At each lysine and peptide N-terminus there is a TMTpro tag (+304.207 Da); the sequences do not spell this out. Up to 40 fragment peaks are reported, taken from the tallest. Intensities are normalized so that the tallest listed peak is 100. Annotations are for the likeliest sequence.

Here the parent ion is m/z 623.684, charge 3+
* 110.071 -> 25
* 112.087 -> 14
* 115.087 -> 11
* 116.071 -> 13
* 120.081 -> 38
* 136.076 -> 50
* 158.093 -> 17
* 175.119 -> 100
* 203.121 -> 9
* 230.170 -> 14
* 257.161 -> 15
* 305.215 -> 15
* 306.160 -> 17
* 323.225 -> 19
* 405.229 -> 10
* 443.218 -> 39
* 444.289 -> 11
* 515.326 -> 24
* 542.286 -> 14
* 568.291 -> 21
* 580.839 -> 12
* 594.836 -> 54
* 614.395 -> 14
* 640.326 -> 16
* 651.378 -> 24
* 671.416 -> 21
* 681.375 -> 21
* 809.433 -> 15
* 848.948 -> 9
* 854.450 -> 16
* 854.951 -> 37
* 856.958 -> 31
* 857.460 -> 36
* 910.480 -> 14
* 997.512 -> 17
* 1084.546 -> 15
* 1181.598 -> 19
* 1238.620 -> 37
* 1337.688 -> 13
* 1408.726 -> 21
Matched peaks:
mz,ion
175.119,y1 +R
405.229,y3 +MV
568.291,y4 +Y
681.375,y5 +L
809.433,y6 +Q
910.480,y7 +T
997.512,y8 +S
1084.546,y9 +S
1181.598,y10 +P
1238.620,y11 +G
1337.688,y12 +V
1408.726,y13 +A
594.836,b9(2+)
651.378,b10(2+) +L
158.093,y1-NH3
257.161,y2-NH3
515.326,b2-NH3
614.395,b3-NH3
671.416,b4-NH3
112.087,R-NH3 immonium
136.076,Y immonium
305.215,whole tag
Top candidate: RAVGPSSTQLYMVR
Assignment confidence: 99%
Chemical formula: C75[13C]7H138N22[15N]2O23S
Theoretical neutral mass: 1868.0263 Da
Matched intensity: 60%
Source protein: Cytoplasmic FMR1-interacting protein 1 (CYFIP1, Q7L576)
Organism: Homo sapiens

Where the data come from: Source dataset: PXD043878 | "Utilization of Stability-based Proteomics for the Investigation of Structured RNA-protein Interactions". Organism: Homo sapiens. Conditions of this sample: strain: LNCaP; material: nuclear lysate. Cleavage enzyme: trypsin. Fragment spectra were generated by HCD and measured on Orbitrap Exploris 480.